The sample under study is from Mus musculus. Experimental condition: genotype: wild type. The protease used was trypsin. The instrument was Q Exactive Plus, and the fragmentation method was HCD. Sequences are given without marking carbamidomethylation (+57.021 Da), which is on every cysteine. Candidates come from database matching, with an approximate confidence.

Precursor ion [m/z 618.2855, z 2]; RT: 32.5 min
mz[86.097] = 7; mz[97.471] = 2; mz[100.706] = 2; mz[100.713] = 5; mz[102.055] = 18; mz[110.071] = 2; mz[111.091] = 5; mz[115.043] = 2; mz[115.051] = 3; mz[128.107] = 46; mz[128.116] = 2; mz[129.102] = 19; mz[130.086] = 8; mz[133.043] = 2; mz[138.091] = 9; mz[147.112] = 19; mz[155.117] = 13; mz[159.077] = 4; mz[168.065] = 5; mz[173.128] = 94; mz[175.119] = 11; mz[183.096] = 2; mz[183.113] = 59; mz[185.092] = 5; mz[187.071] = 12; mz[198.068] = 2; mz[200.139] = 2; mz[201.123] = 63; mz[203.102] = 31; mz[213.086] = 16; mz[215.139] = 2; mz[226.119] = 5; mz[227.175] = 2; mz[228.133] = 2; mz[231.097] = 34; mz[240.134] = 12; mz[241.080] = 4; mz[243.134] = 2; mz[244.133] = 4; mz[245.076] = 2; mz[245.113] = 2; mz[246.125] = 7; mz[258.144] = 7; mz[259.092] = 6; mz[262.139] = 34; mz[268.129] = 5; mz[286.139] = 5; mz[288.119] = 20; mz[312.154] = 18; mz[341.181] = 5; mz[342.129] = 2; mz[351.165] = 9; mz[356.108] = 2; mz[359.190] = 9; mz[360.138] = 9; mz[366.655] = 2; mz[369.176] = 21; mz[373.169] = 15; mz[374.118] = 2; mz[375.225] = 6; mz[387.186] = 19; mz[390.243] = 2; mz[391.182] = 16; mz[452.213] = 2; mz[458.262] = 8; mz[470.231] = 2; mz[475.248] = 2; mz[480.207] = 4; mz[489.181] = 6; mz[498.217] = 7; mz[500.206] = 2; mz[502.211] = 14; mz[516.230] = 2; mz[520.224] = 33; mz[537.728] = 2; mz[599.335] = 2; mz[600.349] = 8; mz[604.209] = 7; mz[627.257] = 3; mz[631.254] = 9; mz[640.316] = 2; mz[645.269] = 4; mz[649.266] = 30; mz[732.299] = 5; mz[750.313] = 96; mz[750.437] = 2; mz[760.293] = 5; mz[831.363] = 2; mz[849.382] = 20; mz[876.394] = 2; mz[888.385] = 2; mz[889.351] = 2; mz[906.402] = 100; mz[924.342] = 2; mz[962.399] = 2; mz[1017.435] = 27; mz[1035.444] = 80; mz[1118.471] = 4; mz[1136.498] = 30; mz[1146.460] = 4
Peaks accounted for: 906.40 y8, 750.31 y6, 173.13 a2, 1035.44 y9, 201.12 b2, 183.11 b2-H2O, 231.10 internal TE, 262.14 y2, 520.22 y4, 203.10 internal TE-CO, 649.27 y5, 1136.50 y10, 1017.44 y9-H2O, 369.18 b4-H2O, 288.12 internal TEG, 849.38 y7, 387.19 b4, 147.11 y1, 129.10 y1-H2O, 312.15 b3-H2O, 102.06 imm. E, 391.18 y3, 213.09 internal TE-H2O, 373.17 y3-H2O, 502.21 y4-H2O, 240.13 internal GVT-H2O, 187.07 internal EG, 359.19 a4, 360.14 internal TEE, 631.25 y5-H2O, 130.09 y1-NH3, 258.14 internal GVT, 259.09 internal EE, 489.18 internal TEEE, 268.13 internal EGV-H2O, 286.14 internal EGV, 732.30 y6-H2O, 159.08 internal EG-CO, 241.08 internal EE-H2O, 831.36 y7-H2O, 888.39 y8-H2O, 356.11 internal EED-H2O, 245.08 internal ED, 342.13 internal TEE-H2O, 374.12 internal EED, 366.66 y6-H2O 2+, 245.11 y2-NH3
Proposed peptide: VTEGVTEEEDK
Confidence: 99%
PTMs: none | Molecular formula: C50H82N12O24 | Theoretical neutral mass: 1234.5565 Da | Precursor mass error: -0.0 ppm | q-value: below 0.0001 | Protein: Neurofilament heavy polypeptide (Nefh, P19246) | Residues whose order the peaks leave open: none